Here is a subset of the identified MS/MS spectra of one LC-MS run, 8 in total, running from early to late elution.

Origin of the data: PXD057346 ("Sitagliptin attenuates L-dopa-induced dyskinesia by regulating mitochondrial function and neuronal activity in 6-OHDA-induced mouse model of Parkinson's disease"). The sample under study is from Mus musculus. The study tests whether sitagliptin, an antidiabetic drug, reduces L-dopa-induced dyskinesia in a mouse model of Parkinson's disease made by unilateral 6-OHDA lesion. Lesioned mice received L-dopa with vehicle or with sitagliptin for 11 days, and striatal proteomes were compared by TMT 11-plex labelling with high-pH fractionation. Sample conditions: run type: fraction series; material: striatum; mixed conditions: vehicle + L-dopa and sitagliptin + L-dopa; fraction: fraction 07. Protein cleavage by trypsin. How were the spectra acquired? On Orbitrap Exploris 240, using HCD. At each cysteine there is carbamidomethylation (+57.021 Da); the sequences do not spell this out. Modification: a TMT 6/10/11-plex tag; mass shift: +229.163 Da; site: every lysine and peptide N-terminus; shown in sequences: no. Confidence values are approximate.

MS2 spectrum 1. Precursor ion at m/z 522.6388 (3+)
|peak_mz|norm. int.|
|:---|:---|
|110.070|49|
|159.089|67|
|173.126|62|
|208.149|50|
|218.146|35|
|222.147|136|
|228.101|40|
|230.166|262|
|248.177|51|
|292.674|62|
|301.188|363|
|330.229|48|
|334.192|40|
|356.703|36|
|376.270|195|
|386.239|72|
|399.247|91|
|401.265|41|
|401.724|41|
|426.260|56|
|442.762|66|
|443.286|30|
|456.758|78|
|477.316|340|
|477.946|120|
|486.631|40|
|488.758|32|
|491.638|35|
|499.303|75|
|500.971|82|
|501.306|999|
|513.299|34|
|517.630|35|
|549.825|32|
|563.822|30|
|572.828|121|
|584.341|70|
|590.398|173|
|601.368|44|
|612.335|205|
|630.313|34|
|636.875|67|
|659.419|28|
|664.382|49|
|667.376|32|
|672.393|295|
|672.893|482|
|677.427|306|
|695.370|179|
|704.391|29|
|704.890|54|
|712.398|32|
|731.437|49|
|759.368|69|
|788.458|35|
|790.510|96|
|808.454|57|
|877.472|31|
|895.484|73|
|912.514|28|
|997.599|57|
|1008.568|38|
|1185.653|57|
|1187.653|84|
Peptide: GRWM(ox)LSLTK - firm
Modifications: oxidation on M4
Explained intensity: 46%
Bond coverage: 6 of 8
Observed mass: 1564.895 Da
Order taken from the database: G1-R2, W3-M4
Fragment assignments: prec-CH4SO^3+ (501.306), y2 (477.316), y4 (677.427), whole tag (230.166), b3-NH3 (612.335), y1 (376.270), y3 (590.398), b2^2+ (222.147), y5 (790.510), b4-NH3 (759.368), imm(W) (159.089), b2-NH3 (426.260), a3 (601.368), b6^2+ (488.758), b4-CH4SO (712.398), b2 (443.286), y4-H2O (659.419), b6-CH4SO (912.514)

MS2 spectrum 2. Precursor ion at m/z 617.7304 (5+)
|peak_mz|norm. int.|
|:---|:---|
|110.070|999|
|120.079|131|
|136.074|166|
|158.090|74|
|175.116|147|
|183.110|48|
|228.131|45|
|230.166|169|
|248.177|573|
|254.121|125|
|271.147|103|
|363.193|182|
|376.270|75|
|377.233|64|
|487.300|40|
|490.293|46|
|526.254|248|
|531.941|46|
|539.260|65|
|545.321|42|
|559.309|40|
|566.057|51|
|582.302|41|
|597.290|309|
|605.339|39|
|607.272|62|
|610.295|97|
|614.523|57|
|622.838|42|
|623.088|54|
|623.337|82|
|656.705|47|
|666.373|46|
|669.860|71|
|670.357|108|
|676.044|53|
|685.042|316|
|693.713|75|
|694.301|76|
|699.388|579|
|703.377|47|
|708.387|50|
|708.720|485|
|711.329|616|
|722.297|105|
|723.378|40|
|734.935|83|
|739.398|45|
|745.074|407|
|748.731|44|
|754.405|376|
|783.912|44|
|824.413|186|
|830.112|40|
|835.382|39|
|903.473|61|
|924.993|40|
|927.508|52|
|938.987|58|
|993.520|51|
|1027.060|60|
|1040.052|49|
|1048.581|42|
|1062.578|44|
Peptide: NRPGNALEKEVESIGAHLNAYSTR - good
Modifications: only the fixed ones
Explained intensity: 53%
Bond coverage: 8 of 23
Observed mass: 3083.616 Da
Order taken from the database: N1-G15, S22-T23
Fragment assignments: imm(H) (110.070), y6 (711.329), b16^3+ (708.720), b17^3+ (754.405), b15^3+ (685.042), y5 (597.290), y4 (526.254), y7 (824.413), y3 (363.193), whole tag (230.166), imm(Y) (136.074), y1 (175.116), y6-NH3 (694.301), y1-NH3 (158.090), b15^2+ (1027.060), y16-H2O^2+ (993.520), int. LN (228.131), b16^2+ (1062.578), int. EK (487.300), b19^3+ (830.112)

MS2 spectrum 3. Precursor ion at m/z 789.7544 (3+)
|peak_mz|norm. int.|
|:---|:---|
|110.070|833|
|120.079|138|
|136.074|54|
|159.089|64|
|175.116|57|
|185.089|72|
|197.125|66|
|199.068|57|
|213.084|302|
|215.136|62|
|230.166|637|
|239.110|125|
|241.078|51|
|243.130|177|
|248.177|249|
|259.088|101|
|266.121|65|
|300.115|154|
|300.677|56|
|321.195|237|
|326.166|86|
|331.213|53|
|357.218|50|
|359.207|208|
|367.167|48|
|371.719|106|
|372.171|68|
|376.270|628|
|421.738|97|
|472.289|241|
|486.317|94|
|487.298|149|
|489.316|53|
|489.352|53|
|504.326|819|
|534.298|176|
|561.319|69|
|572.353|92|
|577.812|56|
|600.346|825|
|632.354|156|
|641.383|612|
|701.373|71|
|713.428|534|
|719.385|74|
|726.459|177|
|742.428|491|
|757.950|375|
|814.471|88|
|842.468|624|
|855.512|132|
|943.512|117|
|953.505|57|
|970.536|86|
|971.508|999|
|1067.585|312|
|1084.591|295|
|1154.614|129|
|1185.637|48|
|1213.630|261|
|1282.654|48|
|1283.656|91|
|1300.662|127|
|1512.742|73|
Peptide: ELQLEELESPDITHQK - firm
Modifications: only the fixed ones
Explained intensity: 86%
Bond coverage: 15 of 15
Observed mass: 2366.241 Da
Order taken from the database: none
Fragment assignments: b6 (971.508), imm(H) (110.070), b3 (600.346), y2 (504.326), whole tag (230.166), y1 (376.270), b5 (842.468), y3 (641.383), b4 (713.428), y4 (742.428), y7 (1067.585), int. PD (213.084), b7 (1084.591), b8 (1213.630), b2 (472.289), y3^2+ (321.195), b1 (359.207), int. LE (243.130), y7^2+ (534.298), int. SPD (300.115), y2-NH3 (487.298), y5 (855.512), y8 (1154.614), b9 (1300.662), int. TH (239.110), a6 (943.512), y4^2+ (371.719), int. EE (259.088), y2-H2O (486.317), a3 (572.353), y9 (1283.656), a5 (814.471), int. PDI (326.166), y6 (970.536), b11 (1512.742), int. SP (185.089), int. LEE (372.171), int. IT-H2O (197.125), int. HQ (266.121), int. IT (215.136), b6-H2O (953.505), y8^2+ (577.812), a1 (331.213), int. EE-H2O (241.078), b9-H2O (1282.654), a8 (1185.637), int. THQ (367.167)

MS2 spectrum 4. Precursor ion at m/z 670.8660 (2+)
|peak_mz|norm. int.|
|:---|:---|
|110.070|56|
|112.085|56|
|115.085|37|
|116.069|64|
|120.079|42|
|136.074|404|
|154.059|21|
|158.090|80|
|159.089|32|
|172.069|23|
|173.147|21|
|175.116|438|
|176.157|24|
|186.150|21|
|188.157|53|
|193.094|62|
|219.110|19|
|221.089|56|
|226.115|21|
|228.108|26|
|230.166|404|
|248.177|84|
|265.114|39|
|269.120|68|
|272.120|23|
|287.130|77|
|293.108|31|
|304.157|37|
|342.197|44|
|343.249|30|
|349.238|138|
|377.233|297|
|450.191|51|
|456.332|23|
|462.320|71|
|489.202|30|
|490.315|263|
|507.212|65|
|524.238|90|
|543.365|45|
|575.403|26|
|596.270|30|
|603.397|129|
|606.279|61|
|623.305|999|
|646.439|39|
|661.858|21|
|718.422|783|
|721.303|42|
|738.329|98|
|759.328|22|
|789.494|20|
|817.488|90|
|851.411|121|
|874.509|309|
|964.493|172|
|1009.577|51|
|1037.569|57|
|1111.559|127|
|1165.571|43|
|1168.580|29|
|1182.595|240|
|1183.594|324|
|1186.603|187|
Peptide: FIIDVGYER - firm
Modifications: only the fixed ones
Explained intensity: 77%
Bond coverage: 8 of 8
Observed mass: 1339.717 Da
Order taken from the database: none
Fragment assignments: y5 (623.305), b4 (718.422), y1 (175.116), imm(Y) (136.074), whole tag (230.166), b6 (874.509), b1 (377.233), b2 (490.315), y8 (964.493), a1 (349.238), b3 (603.397), y7 (851.411), y6 (738.329), y4 (524.238), b5 (817.488), y1-NH3 (158.090), y2-NH3 (287.130), a2 (462.320), y4-NH3 (507.212), int. GY-CO (193.094), y5-NH3 (606.279), b7 (1037.569), int. GY (221.089), imm(R-NH3) (112.085), a7 (1009.577), y3-NH3 (450.191), int. IID (342.197), imm(F) (120.079), y6-NH3 (721.303), int. YE-CO (265.114), y2 (304.157), int. YE (293.108), a3 (575.403), int. DVG (272.120), prec-H2O^2+ (661.858), a5 (789.494)

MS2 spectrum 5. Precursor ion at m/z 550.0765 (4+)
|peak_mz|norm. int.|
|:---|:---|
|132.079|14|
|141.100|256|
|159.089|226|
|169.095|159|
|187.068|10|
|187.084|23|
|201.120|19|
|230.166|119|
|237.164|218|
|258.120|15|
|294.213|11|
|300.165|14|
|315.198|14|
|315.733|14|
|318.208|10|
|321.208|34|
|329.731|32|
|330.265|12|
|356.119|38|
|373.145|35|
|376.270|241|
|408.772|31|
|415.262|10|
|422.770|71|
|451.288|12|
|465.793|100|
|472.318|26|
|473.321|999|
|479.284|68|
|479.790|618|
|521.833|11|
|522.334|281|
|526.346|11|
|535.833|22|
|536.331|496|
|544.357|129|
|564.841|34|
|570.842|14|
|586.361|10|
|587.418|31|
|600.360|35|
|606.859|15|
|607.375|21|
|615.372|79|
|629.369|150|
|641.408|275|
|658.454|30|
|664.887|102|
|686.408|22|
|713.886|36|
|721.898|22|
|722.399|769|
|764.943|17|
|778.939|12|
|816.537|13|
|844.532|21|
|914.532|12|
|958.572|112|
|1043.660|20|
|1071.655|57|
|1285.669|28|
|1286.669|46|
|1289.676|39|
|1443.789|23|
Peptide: KAWNIWADIPAPK - firm
Modifications: only the fixed ones
Explained intensity: 83%
Bond coverage: 12 of 12
Observed mass: 2196.277 Da
Order taken from the database: none
Fragment assignments: y2 (473.321), b8^2+ (722.399), b4^2+ (479.790), b5^2+ (536.331), y4 (641.408), int. PA-CO (141.100), y1 (376.270), imm(W) (159.089), y2^2+ (237.164), int. PA (169.095), b6^2+ (629.369), y3 (544.357), whole tag (230.166), b4 (958.572), b7^2+ (664.887), b3^2+ (422.770), b5 (1071.655), b8-NH3^2+ (713.886), int. WAD (373.145), y4^2+ (321.208), b2^2+ (329.731), b1 (587.418), b2 (658.454), b8 (1443.789), b3 (844.532), a5 (1043.660), int. AW (258.120), int. IW (300.165), a3 (816.537), b9^2+ (778.939), y3-H2O (526.346), b1^2+ (294.213), int. AD (187.068)

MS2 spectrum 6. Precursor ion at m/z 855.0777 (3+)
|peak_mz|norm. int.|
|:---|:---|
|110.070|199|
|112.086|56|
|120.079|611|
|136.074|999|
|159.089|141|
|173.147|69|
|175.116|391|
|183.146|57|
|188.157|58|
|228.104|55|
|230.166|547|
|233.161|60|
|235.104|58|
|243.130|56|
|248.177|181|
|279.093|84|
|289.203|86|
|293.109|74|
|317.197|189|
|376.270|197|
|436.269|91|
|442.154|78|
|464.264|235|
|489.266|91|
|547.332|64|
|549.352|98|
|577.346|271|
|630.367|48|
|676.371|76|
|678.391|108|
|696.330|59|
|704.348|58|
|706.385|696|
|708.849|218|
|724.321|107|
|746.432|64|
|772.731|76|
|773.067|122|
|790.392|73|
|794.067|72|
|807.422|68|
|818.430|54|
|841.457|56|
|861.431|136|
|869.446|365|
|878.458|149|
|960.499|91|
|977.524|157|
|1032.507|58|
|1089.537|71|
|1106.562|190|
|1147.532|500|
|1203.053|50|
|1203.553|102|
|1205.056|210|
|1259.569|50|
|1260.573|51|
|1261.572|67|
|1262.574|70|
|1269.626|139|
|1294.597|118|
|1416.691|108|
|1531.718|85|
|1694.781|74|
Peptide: SFLEYYDFYEVACKDR - firm
Modifications: only the fixed ones
Explained intensity: 76%
Bond coverage: 13 of 15
Observed mass: 2562.211 Da
Order taken from the database: C13-D15
Fragment assignments: imm(Y) (136.074), b4 (706.385), imm(F) (120.079), whole tag (230.166), b7 (1147.532), y1 (175.116), b5 (869.446), b3 (577.346), b2 (464.264), y9^2+ (708.849), y7 (1106.562), b1 (317.197), y6 (977.524), y5 (878.458), y8 (1269.626), y5-NH3 (861.431), b8 (1294.597), y9 (1416.691), a4 (678.391), a3 (549.352), y6^2+ (489.266), y6-NH3 (960.499), a2 (436.269), a1 (289.203), y10 (1531.718), int. YD (279.093), int. YYD (442.154), int. EY (293.109), y11 (1694.781), y4-NH3 (790.392), y7-NH3 (1089.537), y4 (807.422), b6 (1032.507), int. ACKD (704.348), a5 (841.457), int. LE (243.130), imm(R-NH3) (112.086), y3-NH3 (630.367)

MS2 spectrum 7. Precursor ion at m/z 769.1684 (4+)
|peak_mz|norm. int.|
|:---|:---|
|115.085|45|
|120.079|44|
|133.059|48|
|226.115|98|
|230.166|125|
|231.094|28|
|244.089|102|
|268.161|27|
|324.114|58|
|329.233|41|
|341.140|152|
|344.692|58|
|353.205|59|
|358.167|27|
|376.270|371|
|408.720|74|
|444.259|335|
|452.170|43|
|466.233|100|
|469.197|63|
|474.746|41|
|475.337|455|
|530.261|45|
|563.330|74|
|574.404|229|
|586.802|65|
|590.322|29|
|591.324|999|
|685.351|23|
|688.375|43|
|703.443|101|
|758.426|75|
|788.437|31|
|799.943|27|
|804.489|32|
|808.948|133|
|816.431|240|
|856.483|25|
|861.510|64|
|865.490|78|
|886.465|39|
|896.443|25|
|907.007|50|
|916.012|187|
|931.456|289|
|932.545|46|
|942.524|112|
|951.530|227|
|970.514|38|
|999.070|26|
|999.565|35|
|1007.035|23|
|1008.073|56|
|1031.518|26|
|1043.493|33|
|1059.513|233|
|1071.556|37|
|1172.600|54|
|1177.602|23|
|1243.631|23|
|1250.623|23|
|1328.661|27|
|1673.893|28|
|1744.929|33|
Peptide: VDFPQDQLATLTGRIQEAGTEVVK - firm
Modifications: only the fixed ones
Explained intensity: 86%
Bond coverage: 21 of 23
Observed mass: 3072.644 Da
Order taken from the database: G13-R14, I15-Q16
Fragment assignments: b3 (591.324), y2 (475.337), y1 (376.270), b2 (444.259), b6 (931.456), b5 (816.431), b7 (1059.513), y3 (574.404), y16^2+ (951.530), y15^2+ (916.012), int. PQD (341.140), y13^2+ (808.948), whole tag (230.166), y16-H2O^2+ (942.524), int. QD (244.089), y4 (703.443), int. PQ (226.115), y14^2+ (865.490), y12^2+ (758.426), a3 (563.330), y6 (861.510), int. PQDQ (469.197), y17^2+ (1008.073), b8 (1172.600), y15-H2O^2+ (907.007), y7 (932.545), imm(F) (120.079), b4 (688.375), b1 (329.233), b14^2+ (886.465), b17^2+ (1071.556), y17-NH3^2+ (999.565), y5 (804.489), a5 (788.437), int. TE (231.094), y13-H2O^2+ (799.943), y17-H2O^2+ (999.070), a7 (1031.518), y14-H2O^2+ (856.483), b21^2+ (1250.623), b20-NH3^2+ (1177.602), b9 (1243.631), b16^2+ (1007.035)

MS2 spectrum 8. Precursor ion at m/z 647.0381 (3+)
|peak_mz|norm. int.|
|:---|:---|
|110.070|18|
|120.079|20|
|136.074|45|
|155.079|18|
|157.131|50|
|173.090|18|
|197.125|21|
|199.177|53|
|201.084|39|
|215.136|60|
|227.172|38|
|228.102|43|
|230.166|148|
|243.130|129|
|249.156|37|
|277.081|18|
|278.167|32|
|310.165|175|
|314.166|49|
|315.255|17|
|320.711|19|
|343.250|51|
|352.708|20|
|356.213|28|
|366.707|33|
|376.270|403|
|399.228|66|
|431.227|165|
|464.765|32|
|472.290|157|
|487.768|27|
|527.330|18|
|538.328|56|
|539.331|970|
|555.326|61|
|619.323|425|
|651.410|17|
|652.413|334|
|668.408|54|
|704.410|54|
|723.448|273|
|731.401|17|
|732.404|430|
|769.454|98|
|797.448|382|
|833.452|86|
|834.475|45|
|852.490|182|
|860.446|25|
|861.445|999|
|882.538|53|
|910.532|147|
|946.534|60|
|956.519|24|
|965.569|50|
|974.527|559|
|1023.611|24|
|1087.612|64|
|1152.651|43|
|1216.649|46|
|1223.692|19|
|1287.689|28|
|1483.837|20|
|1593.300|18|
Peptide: LEM(ox)LEIIEAIYK - firm
Modifications: oxidation on M3
Explained intensity: 86%
Bond coverage: 11 of 11
Observed mass: 1938.092 Da
Order taken from the database: none
Fragment assignments: b5 (861.445), y2 (539.331), b6 (974.527), b4 (732.404), b3 (619.323), y1 (376.270), b5-CH4SO (797.448), y3 (652.413), y4 (723.448), y5 (852.490), b2 (472.290), whole tag (230.166), b6-CH4SO (910.532), int. LE (243.130), a5 (833.452), b7 (1087.612), b3-CH4SO (555.326), a6 (946.534), int. LE-CO (215.136), b4-CH4SO (668.408), a4 (704.410), int. II-CO (199.177), b1 (343.250), y6 (965.569), int. IEA (314.166), b8 (1216.649), imm(Y) (136.074), y5-H2O (834.475), b8-CH4SO (1152.651), int. EA (201.084), int. II (227.172), b9 (1287.689), int. LEI (356.213), b7-CH4SO (1023.611), b6-H2O (956.519), b9-CH4SO (1223.692), int. EM(ox) (277.081), int. EA-CO (173.090), a1 (315.255)